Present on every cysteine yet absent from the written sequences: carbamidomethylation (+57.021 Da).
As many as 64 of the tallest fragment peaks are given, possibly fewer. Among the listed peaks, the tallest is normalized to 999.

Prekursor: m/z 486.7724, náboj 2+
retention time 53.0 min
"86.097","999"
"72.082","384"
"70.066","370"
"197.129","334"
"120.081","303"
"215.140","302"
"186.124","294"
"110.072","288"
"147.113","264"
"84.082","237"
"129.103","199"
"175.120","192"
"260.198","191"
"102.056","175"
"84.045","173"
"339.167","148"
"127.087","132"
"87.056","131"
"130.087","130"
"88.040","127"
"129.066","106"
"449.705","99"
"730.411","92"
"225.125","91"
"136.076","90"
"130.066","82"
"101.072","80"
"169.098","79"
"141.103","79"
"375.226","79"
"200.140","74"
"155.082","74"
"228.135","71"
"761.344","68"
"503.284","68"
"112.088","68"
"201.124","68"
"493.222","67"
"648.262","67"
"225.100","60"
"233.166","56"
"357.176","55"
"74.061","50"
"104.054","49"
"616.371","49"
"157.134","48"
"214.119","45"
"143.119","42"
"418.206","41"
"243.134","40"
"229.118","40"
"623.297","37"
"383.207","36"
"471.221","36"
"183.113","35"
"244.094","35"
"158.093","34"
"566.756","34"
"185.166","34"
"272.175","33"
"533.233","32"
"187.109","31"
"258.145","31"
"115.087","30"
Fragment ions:
147.11: y(1)+ +K
260.20: y(2)+ +I
375.23: y(3)+ +D
503.28: y(4)+ +Q
616.37: y(5)+ +L
730.41: y(6)+ +N
243.13: b(2)+ +EI
357.18: b(3)+ +N
129.10: y(1)-H2O+
130.09: y(1)-NH3+
225.13: b(2)-H2O+
339.17: b(3)-H2O+
102.06: a(1)+
215.14: a(2)+
471.22: internal NLQD
84.05: immonium E-H2O
84.08: immonium K-NH3
86.10: immonium L/I
87.06: immonium N
88.04: immonium D
101.07: immonium Q
Ranking:
1. EINLQDIK [very high]
Modifications: none
Calculated monoisotopic mass: 971.5288 Da
Error: +1.5 ppm
Backbone bonds with an ion: 6 of 7
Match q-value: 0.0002
Source protein: Exocyst complex component 4 (EXOC4, Q96A65)
Position in protein: 257-264
Neutral mass: 971.530 Da
Order not fixed by the main ion series: E1-I2
Probable co-eluting peptide: NVLFSHLDDNER (3+, m/z 486.90): y(1)+ 175.12, b(2)+ 214.12, y(3)+ 418.21, y(4)+ 533.23, y(5)+ 648.26, y(6)+ 761.34

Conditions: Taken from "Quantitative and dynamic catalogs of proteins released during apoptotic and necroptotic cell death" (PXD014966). Derived from Homo sapiens. Experimental condition: time: 7 h; method: label-free. Cleaved with trypsin. MS2 fragmentation method: HCD.